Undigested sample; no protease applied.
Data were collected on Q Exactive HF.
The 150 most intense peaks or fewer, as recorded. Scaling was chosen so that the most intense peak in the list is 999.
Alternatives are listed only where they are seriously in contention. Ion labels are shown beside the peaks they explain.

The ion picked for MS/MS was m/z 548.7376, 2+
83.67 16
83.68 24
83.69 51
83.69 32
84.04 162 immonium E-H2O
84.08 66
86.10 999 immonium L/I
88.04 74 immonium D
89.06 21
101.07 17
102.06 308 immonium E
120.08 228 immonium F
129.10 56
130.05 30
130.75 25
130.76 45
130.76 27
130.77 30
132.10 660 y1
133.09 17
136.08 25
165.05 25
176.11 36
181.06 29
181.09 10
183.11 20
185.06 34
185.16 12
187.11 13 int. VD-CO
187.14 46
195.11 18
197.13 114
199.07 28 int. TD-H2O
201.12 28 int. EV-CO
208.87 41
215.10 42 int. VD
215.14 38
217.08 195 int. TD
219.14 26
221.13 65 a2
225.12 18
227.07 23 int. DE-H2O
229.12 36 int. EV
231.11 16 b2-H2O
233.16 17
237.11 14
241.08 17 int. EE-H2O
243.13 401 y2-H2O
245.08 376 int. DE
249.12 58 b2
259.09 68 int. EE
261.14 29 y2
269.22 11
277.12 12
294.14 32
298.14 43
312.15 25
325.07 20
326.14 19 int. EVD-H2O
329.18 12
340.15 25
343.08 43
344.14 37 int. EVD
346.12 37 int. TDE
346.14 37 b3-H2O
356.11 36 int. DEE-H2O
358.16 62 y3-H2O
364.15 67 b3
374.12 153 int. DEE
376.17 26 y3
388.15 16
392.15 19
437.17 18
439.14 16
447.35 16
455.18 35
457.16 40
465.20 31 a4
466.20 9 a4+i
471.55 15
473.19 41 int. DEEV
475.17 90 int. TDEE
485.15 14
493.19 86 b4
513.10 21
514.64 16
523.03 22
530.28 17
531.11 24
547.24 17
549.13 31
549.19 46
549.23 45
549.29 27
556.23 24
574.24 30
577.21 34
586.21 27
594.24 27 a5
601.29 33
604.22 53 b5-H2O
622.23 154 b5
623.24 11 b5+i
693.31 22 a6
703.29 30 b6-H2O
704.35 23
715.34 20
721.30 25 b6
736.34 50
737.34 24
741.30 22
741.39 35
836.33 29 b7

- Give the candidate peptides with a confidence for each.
  1. FTDEEVDEL (0.99)

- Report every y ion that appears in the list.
  y1, y2 and y3.

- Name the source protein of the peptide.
  Myosin regulatory light chain 12A (MYL12A, P19105), residues 133 to 141; number of other genes with the same peptide: 1.

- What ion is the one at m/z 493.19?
  Peak at m/z 493.19, assigned b4: the first 4 residues (FTDE), charge 1+.

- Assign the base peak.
  m/z 86.10 represents immonium L/I, namely the immonium ion of leucine or isoleucine.